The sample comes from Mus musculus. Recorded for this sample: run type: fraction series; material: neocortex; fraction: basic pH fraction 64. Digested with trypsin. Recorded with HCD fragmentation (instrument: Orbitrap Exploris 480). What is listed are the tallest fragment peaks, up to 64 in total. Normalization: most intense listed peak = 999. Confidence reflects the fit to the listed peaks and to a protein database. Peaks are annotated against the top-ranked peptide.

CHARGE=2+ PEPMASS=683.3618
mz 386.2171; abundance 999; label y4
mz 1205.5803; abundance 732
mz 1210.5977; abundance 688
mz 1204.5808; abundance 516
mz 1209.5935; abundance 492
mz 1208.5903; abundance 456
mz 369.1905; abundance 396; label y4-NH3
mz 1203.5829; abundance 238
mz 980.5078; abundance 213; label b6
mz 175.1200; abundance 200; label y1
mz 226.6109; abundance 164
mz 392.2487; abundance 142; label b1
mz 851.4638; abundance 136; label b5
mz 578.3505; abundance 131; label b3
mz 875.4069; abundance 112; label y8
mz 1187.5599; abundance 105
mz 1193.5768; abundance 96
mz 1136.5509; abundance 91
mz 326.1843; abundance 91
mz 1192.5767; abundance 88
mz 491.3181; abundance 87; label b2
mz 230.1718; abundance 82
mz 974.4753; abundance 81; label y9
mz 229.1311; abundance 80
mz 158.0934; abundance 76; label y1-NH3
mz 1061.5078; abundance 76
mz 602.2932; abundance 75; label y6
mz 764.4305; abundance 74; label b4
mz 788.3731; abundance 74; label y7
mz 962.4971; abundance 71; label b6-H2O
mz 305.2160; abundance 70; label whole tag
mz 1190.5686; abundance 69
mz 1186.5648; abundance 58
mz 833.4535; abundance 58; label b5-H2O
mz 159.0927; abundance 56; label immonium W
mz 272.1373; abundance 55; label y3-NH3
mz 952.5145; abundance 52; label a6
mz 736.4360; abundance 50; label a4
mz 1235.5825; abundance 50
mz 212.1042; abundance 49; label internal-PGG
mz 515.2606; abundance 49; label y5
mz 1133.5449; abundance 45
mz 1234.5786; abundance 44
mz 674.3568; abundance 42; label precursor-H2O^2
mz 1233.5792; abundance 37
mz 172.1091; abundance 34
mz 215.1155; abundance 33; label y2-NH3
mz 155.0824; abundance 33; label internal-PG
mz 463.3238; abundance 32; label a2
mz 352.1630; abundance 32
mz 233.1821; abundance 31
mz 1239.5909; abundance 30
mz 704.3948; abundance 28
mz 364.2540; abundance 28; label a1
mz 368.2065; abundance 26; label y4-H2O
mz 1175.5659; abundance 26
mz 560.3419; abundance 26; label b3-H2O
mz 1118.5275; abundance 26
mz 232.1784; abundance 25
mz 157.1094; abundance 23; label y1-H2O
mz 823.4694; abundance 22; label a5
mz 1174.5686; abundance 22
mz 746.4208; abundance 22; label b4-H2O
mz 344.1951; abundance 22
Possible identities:
  [TMTpro]-SVSWSEPGGR: almost certain, 99%
Elemental formula: C53[13C]7H93N15[15N]2O19
Error: +5.9 ppm
Bonds covered: 7 of 9
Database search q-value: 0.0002
Species: Mus musculus
Precursor neutral mass: 1364.709 Da
Residues the ladder does not order: P7-G9